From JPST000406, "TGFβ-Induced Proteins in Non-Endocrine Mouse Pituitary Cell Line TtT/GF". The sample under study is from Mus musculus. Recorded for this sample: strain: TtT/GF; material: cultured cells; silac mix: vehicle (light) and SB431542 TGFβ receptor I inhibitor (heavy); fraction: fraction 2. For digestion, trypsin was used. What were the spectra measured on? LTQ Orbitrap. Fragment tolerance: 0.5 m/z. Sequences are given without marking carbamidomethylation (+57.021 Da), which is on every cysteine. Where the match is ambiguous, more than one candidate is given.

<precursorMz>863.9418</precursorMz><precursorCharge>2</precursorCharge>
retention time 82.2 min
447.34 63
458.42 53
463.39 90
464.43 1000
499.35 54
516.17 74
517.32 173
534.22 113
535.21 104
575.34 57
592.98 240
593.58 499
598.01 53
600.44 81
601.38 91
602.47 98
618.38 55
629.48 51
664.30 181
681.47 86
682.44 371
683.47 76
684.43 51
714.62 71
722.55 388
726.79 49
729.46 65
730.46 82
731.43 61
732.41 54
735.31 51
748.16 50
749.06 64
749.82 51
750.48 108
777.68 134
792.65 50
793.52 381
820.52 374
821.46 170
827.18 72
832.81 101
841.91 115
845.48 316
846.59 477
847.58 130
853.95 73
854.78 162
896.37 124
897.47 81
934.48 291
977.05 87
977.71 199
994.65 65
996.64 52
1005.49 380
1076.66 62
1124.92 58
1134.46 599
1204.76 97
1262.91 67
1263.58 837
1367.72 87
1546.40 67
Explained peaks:
| m/z | ion |
|---|---|
| 464.43 | y4 |
| 593.58 | y5 |
| 722.55 | y6 |
| 793.52 | y7 |
| 977.71 | y9 |
| 1076.66 | y10 |
| 1204.76 | y11 |
| 1367.72 | y12 |
| 750.48 | b6 |
| 934.48 | b8 |
| 1005.49 | b9 |
| 1134.46 | b10 |
| 1263.58 | b11 |
| 447.34 | y4-17 |
| 575.34 | y5-18 |
| 845.48 | b7-18 |
| 846.59 | b7-17 or y8-18 |
Candidate: DMLYQVLAAEEPSVR(+6.02)
Est. probability: 99%
Calculated monoisotopic mass: 1725.8703 Da; Precursor error: -0.7 ppm; Bonds covered: 8 of 14; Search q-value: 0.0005; Protein match: Sepiapterin reductase (Spr, Q64105); Residues: 179-193